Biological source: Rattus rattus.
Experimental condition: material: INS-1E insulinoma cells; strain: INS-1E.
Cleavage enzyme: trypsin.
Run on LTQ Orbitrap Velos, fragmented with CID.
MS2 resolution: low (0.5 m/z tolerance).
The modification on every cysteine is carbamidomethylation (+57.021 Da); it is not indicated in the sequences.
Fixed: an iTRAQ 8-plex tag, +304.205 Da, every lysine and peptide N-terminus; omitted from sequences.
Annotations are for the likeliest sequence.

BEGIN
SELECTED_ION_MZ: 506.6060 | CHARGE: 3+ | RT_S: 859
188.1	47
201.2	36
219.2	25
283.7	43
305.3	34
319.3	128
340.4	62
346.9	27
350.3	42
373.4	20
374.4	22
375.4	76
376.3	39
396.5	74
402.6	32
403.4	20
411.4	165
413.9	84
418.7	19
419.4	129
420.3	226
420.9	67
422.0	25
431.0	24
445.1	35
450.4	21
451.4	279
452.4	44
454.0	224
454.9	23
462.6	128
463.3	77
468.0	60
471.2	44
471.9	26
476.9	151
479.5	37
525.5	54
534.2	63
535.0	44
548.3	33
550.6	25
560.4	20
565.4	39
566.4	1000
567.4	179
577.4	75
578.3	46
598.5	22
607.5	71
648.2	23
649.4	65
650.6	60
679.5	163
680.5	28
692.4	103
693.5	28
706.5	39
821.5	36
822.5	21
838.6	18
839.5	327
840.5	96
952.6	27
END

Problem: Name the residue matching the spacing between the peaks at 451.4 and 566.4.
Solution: The gap comes to 115.0. The residue that fits is aspartate (D), residue mass 115.0.

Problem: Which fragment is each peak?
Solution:
| m/z | ion |
|---|---|
| 451.4 | y1 |
| 566.4 | y2 |
| 679.5 | y3 |
| 413.9 | y4^2+ |
| 419.4 | b1 |
| 577.4 | b3 |
| 692.4 | b4 |
| 839.5 | b5 |
| 420.3 | b5^2+ |
| 952.6 | b6 |
| 476.9 | b6^2+ |
| 560.4 | b3-NH3 |
| 411.4 | b5-H2O^2+ |
| 452.4 | y1 isotope |
| 567.4 | y2 isotope |
| 680.5 | y3 isotope |
| 693.5 | b4 isotope |
| 840.5 | b5 isotope |

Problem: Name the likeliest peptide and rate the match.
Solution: NASDM(ox)IDK
Certainty: 99%
Other possibilities: none close